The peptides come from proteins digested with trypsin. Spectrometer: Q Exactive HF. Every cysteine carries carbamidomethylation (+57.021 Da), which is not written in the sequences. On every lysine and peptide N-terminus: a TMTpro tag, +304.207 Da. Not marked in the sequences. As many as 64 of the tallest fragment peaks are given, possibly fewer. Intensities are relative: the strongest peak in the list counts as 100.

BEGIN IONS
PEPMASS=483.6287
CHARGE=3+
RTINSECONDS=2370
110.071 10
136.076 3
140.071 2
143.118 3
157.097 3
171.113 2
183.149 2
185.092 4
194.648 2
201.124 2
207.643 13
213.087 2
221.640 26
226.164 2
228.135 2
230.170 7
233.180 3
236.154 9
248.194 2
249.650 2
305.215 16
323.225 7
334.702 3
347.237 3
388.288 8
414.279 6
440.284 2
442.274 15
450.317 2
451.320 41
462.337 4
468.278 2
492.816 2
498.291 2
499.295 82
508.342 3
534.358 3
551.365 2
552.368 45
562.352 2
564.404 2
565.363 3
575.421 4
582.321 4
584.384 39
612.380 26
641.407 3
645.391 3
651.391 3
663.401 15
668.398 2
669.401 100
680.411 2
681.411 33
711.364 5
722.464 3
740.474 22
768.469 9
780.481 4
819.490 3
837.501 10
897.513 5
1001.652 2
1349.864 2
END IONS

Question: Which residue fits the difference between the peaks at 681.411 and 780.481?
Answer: The residue mass of valine (V) is 99.068, which matches the gap of 99.070.

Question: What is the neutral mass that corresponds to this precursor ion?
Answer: 1447.864 Da, which is the difference m/z − 1.00728 multiplied by 3.

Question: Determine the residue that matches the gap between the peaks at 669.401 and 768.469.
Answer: The match is valine (V): gap 99.068, residue mass 99.068.

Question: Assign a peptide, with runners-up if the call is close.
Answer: HGLGVETK (99%)

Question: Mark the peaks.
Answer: y1 451.320, y1++ 226.164, y2 552.368, y3 681.411, y4 780.481, y5 837.501, b1 442.274, b1++ 221.640, b2 499.295, b3 612.380, b4 669.401, b5 768.469, b6 897.513, y2-H2O 534.358, y3-H2O 663.401, y5-H2O 819.490, b4-H2O 651.391, a1 414.279, a3 584.384, a4 641.407, a5 740.474, int GL-CO 143.118, int GV 157.097, int GL 171.113, int GLG 228.135, imm(H) 110.071, cleaved tag 305.215

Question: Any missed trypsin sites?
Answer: None.

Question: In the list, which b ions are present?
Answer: b1, b2, b3, b4, b5 and b6.

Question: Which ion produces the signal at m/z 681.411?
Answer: At m/z 681.411: y3, corresponding to the last 3 residues (ETK), charge 1+.

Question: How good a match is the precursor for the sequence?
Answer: Since the calculated m/z is 483.6287, the error works out to -0.1 ppm.